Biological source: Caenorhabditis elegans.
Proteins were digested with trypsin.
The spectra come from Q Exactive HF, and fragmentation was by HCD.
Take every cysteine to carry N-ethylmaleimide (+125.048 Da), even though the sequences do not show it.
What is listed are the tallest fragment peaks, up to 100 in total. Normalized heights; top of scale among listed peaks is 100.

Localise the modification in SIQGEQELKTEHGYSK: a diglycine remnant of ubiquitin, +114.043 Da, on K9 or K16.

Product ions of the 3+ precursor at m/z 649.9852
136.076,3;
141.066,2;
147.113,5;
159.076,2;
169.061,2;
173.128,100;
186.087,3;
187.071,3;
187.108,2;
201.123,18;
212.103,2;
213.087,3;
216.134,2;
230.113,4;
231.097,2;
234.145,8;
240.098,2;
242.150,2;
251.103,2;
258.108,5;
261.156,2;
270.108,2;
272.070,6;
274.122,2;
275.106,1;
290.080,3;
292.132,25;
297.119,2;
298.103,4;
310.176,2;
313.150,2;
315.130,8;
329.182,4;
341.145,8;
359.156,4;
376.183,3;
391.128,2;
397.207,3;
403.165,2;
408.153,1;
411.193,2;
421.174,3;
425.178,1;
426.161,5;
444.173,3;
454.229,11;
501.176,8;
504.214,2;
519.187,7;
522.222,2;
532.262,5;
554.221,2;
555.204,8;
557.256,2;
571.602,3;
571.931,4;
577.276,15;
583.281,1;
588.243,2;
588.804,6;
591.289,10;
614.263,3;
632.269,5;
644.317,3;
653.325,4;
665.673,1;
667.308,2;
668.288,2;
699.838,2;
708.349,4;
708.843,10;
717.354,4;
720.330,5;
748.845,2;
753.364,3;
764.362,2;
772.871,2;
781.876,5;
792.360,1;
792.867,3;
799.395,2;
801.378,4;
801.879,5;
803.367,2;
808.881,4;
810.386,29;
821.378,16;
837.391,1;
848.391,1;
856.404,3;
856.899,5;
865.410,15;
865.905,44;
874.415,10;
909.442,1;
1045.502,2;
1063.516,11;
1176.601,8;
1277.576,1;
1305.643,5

Supporting ion data: y4 at 454.229, y5 at 591.289 and y7 at 821.378. Fit: K9, not K16. The modified site is K9, giving SIQGEQELK(gg)TEHGYSK.

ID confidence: firm
Matched peaks: {"136.076": "Imm-Y", "147.113": "y1", "159.076": "internal GE-28", "169.061": "internal GE-18", "173.128": "a2", "186.087": "internal QG", "187.071": "internal GE", "201.123": "b2", "213.087": "internal TE-18", "216.134": "y2-18", "230.113": "internal EQ-28", "231.097": "internal TE", "234.145": "y2", "240.098": "internal EQ-18", "242.150": "internal IQ", "251.103": "internal YS", "258.108": "internal EQ", "297.119": "internal QGE-18", "315.130": "internal QGE", "329.182": "b3", "397.207": "y3", "411.193": "y7^2+", "425.178": "internal TEHG", "444.173": "internal GEQE", "454.229": "y4", "532.262": "y8^2+", "583.281": "y14^3+", "588.804": "y9^2+", "591.289": "y5", "653.325": "y10^2+", "708.349": "y11-18^2+", "708.843": "y11-17^2+", "717.354": "y11^2+", "720.330": "y6", "772.871": "y12-18^2+", "781.876": "y12^2+", "801.378": "y13-18^2+", "801.879": "y13-17^2+", "803.367": "y7-18", "810.386": "y13^2+", "821.378": "y7", "865.410": "y14-18^2+", "865.905": "y14-17^2+", "874.415": "y14^2+", "1045.502": "y8-18", "1063.516": "y8", "1176.601": "y9", "1305.643": "y10"}